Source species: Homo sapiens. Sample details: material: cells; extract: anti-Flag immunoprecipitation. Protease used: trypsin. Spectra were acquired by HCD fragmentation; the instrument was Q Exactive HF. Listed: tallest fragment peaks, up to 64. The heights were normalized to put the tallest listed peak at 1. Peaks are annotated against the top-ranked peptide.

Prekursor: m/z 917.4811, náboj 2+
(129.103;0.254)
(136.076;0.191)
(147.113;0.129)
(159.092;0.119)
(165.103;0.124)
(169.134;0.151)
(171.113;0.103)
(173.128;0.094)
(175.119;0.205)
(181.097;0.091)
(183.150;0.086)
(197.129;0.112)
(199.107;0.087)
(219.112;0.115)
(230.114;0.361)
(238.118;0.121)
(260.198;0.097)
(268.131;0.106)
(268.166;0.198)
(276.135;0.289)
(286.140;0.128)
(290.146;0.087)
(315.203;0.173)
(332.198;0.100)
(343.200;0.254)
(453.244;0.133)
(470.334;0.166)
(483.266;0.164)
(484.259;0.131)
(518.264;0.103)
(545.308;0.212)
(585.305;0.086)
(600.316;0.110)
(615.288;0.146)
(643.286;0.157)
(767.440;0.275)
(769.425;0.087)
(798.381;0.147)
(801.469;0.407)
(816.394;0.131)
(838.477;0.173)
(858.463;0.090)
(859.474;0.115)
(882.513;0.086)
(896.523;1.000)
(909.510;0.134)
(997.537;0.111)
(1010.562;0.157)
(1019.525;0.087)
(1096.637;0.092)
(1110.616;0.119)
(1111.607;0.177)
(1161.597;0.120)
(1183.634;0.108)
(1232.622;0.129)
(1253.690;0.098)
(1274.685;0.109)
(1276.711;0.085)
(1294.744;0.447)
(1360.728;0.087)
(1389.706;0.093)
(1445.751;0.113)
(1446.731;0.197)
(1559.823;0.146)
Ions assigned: y1 +R = 175.119, y2 +N(deam) = 290.146, y4 +PP = 484.259, y5 +T = 585.305, y7 +AI = 769.425, y8 +I = 882.513, y9 +D = 997.537, y10 +L = 1110.616, y13 +GDY = 1445.751, b2 +FQ = 276.135, b11-NH3 = 1232.622, immonium Y = 136.076
Interpretation: FQIGDYLDIAITPPN(deam)R - high, 98%
Modified residues: deamidation on N15
Calculated monoisotopic mass: 1832.9309 Da
Error: +9.1 ppm
Protein match: Histone deacetylase complex subunit SAP18 (SAP18, O00422)
Organism: Homo sapiens
Neutral mass: 1832.948 Da